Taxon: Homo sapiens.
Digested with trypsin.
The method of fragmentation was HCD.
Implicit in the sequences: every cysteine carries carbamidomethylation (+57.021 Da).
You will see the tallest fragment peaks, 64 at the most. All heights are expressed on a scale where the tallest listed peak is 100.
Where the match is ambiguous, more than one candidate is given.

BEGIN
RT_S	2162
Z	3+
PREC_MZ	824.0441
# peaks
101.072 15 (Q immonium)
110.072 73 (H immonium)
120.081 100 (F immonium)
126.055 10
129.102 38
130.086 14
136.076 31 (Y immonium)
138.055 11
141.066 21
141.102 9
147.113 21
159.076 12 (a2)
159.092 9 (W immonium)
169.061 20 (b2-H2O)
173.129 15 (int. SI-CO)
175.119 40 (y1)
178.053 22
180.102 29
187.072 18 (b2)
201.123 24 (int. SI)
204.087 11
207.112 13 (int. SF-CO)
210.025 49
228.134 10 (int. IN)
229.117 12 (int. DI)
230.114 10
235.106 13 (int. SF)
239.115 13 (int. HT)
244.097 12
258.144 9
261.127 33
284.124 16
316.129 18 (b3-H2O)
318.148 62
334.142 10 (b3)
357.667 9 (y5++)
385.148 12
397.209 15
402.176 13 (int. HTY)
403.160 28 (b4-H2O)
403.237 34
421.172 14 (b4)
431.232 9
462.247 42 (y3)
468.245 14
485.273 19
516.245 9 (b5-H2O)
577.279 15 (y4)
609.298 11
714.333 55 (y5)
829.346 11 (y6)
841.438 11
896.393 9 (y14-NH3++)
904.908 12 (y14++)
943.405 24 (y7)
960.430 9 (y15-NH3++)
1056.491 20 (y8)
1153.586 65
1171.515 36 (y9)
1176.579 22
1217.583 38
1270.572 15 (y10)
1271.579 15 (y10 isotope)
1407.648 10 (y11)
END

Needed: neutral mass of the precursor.
The calculation (m/z − 1.00728) × 3 returns 2469.110 Da.

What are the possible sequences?
* [Acetyl]-GSFSIQHTYHVDINDHDWTR, 0.99